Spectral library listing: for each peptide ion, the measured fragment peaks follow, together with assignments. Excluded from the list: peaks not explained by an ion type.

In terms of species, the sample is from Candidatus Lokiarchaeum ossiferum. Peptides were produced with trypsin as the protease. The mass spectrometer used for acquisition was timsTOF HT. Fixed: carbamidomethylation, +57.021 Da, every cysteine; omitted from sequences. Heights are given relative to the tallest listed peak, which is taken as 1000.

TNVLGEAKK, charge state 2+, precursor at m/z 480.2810
[216.096]=168 b2+
[258.106]=46 internal GEA
[315.161]=93 b3+
[346.243]=150 y3+
[371.193]=54 internal LGEA
[428.248]=45 b4+
[429.752]=79 y8++
[471.269]=48 precursor-H2O++
[475.286]=40 y4+
[485.277]=70 b5+
[532.309]=1000 y5+
[627.392]=71 y6-H2O+
[628.374]=40 y6-NH3+
[645.393]=847 y6+
[744.464]=385 y7+
[841.477]=67 y8-NH3+
[858.509]=61 y8+
Confidence in the match: confident

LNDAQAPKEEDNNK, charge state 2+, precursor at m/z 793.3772
[228.136]=179 b2+
[375.199]=119 y3+
[396.190]=165 b4-H2O+
[414.206]=139 b4+
[525.232]=148 b5-NH3+
[542.253]=368 b5+
[595.278]=161 b6-H2O+
[613.298]=177 b6+
[622.299]=207 y11++
[679.807]=168 y12++
[680.310]=186 y12++ isotope
[736.839]=304 y13++
[748.306]=129 y6+
[784.368]=88 precursor-H2O++
[784.869]=1000 precursor-NH3++
[956.446]=129 y8-NH3+
[973.462]=100 y8+
[1027.488]=103 y9-NH3+
[1044.505]=380 y9+
Confidence in the match: confident